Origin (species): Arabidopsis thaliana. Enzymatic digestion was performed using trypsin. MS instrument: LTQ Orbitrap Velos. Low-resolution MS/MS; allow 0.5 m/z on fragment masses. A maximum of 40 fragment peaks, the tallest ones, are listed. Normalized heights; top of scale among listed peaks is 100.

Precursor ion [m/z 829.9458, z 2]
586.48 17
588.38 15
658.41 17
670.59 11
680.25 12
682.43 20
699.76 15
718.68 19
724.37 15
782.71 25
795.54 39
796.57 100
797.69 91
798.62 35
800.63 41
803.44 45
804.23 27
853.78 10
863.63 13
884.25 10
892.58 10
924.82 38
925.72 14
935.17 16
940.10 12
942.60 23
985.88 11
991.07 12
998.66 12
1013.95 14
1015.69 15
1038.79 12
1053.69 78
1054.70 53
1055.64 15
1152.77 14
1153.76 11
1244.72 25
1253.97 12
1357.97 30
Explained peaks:
y5: 586.48
y7 +PL: 796.57
y8 +Q: 924.82
y9 +E: 1053.69
y10 +V: 1152.77
b5-H2O: 588.38
b8-H2O: 942.60
y6-NH3 or y12-H2O^2: 682.43
y8 iso1: 925.72
y9 iso1: 1054.70
y10 iso1: 1153.76
Peptide call: YNQTVEQPLNLAIR
Match probability: 99%
Modifications: none
Chemical formula: C73H119N21O23
Explained intensity: 38%
Precursor neutral mass: 1657.877 Da